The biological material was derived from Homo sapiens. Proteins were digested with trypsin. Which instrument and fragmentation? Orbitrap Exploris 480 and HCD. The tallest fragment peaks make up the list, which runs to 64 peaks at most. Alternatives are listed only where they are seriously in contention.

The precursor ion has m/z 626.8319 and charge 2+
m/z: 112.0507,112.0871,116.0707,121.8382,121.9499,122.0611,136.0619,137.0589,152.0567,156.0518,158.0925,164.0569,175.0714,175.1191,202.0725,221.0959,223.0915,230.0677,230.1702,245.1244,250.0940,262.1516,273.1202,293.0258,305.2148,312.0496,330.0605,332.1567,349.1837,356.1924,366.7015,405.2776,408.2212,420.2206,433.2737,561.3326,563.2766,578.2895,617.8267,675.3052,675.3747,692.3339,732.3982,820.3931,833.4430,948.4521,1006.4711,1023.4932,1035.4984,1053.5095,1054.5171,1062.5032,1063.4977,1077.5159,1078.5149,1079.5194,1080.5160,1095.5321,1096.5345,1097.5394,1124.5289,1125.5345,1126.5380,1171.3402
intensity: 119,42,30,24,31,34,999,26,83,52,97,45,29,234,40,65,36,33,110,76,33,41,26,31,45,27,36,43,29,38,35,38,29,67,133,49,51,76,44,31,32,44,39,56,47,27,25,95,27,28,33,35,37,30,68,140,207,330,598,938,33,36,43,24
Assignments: 175.12 y1 +R | 262.15 y2 +S | 349.18 y3 +S | 420.22 y4 +A | 578.29 y6 +GT | 692.33 y7 +N | 820.39 y8 +Q | 433.27 b1 +(+304.21)-Q | 561.33 b2 +Q | 675.37 b3 +N | 732.40 b4 +G | 833.44 b5 +T | 158.09 y1-NH3 | 245.12 y2-NH3 | 332.16 y3-NH3 | 675.31 y7-NH3 | 405.28 a1 | 617.83 p-H2O++ | 112.09 imm R-NH3 | 305.21 whole tag
Best hit: (+304.21)-QQNGTASSR (99%)
Modifications: a TMTpro tag on the N-terminus | Elemental formula: C43[13C]7H86N16[15N]2O19 | Monoisotopic mass: 1251.6492 Da | Explained intensity: 21% | Bond coverage: 8 of 8 | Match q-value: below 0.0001 | Neutral mass: 1251.649 Da